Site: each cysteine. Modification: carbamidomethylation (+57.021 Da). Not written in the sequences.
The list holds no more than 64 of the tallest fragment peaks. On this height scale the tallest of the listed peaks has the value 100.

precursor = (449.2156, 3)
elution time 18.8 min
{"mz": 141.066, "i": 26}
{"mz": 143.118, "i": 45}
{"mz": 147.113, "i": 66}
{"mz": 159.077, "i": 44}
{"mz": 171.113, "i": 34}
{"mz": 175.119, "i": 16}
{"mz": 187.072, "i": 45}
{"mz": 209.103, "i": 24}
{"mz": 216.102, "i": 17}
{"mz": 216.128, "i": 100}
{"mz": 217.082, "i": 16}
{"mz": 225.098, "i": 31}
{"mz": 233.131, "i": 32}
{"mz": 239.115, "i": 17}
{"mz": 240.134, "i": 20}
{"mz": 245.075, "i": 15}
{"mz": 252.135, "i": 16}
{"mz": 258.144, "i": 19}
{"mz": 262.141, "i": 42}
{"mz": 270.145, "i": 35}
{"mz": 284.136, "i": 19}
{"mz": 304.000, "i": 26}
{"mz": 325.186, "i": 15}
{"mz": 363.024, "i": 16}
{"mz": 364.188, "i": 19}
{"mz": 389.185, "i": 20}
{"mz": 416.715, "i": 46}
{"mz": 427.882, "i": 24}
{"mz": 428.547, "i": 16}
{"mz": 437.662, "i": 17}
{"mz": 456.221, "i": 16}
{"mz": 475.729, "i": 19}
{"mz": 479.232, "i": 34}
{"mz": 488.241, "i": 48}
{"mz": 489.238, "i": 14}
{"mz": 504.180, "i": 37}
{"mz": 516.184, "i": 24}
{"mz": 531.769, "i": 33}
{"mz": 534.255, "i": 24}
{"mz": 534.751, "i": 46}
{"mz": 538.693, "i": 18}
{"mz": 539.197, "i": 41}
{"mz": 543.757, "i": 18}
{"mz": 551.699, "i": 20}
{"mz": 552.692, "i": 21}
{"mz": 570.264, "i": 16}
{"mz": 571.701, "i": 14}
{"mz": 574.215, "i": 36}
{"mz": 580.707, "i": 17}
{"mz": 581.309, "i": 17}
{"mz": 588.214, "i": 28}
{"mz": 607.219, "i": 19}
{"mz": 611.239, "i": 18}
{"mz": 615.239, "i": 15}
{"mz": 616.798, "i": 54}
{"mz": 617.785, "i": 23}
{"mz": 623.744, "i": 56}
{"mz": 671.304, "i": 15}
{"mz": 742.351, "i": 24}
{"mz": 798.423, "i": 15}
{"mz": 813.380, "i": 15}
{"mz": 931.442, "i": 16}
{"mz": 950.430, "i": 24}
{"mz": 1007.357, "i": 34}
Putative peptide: M(ox)LQPDEKPEDK (90%)
Calculated monoisotopic mass: 1344.6231 Da
Share of listed intensity explained: 21%
Bonds covered: 4 of 10
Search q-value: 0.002
Taxon: Bos taurus
Observed mass: 1344.625 Da
Order not shown by the fragments: M1-Q3, P4-K7, P8-E9
Ions assigned: 147.113: y_1, 488.241: y_4, 534.751: y_9-NH3^2, 262.141: y_2, 479.232: y_8^2, 233.131: a_2, 427.882: prec-CH4SO^3, 534.255: y_9-H2O^2, 389.185: b_3, 364.188: y_6-H2O^2, 325.186: b_3-CH4SO

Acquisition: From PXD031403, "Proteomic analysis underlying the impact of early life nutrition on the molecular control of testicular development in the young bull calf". The sample analysed here came from Bos taurus. Recorded for this sample: material: testes parenchyma. Proteins were digested with trypsin. MS/MS on Q Exactive, fragmentation by HCD.